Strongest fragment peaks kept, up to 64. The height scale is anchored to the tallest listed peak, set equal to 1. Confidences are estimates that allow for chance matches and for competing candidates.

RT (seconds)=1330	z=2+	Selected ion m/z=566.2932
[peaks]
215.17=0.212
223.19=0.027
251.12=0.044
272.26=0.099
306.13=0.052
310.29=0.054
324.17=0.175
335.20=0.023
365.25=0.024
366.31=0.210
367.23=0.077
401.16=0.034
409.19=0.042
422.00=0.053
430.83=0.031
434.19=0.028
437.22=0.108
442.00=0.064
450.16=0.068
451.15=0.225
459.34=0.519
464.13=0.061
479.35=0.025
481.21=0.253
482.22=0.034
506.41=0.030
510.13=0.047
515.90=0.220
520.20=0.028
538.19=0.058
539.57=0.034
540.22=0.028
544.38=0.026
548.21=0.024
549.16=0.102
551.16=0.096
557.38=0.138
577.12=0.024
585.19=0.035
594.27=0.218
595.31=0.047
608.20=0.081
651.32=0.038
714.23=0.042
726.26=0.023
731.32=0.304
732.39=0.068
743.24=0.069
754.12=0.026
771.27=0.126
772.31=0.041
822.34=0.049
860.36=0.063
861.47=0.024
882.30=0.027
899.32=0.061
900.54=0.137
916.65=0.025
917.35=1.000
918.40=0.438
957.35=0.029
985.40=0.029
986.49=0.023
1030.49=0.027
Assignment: TIGEHLNGYK
Reliability: near certain
Elemental formula: C50H78N14O16
Theoretical neutral mass: 1130.5720 Da
Precursor error: -0.2 ppm
Protein match: UDP-glucose 6-dehydrogenase TuaD (tuaD, O32271)
Location: 106-115
Measured neutral mass: 1130.572 Da
Residues the ladder does not order: N7-G8
What each peak is:
| m/z | ion |
|---|---|
| 917.35 | y8 |
| 459.34 | y8²⁺ |
| 918.40 | y8 M+1 |
| 731.32 | y6 |
| 481.21 | y4 |
| 515.90 | y9²⁺ |
| 594.27 | y5 |
| 215.17 | b2 |
| 366.31 | y6²⁺ |
| 557.38 | precursor-H2O²⁺ |
| 272.26 | b3 |
| 732.39 | y6 M+1 |
| 860.36 | y7 |
| 899.32 | y8-H2O |
| 464.13 | y4-NH3 |
| 538.19 | b5 |
| 310.29 | y2 |
| 822.34 | b8 |
| 595.31 | y5 M+1 |
| 651.32 | b6 |
| 401.16 | b4 |
| 482.22 | y4 M+1 |
| 985.40 | b9 |
| 520.20 | b5-H2O |
| 1030.49 | y9 |
| 861.47 | y7 M+1 |
| 986.49 | b9 M+1 |

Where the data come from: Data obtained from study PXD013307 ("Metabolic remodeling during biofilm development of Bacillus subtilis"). This one is from Bacillus subtilis subsp. subtilis NCIB 3610 = ATCC 6051 = DSM 10. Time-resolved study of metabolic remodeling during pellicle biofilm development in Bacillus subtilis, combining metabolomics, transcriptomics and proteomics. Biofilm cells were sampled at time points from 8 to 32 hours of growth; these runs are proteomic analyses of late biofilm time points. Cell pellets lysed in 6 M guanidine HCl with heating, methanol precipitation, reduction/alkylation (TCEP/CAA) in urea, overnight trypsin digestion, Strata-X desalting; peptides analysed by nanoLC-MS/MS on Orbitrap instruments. Sample conditions: strain: NCIB 3610; material: pellicle biofilm cells; time: 28 h. The peptides result from digestion with trypsin. The fragmentation method was HCD. Fragment m/z values are accurate only to about 0.5.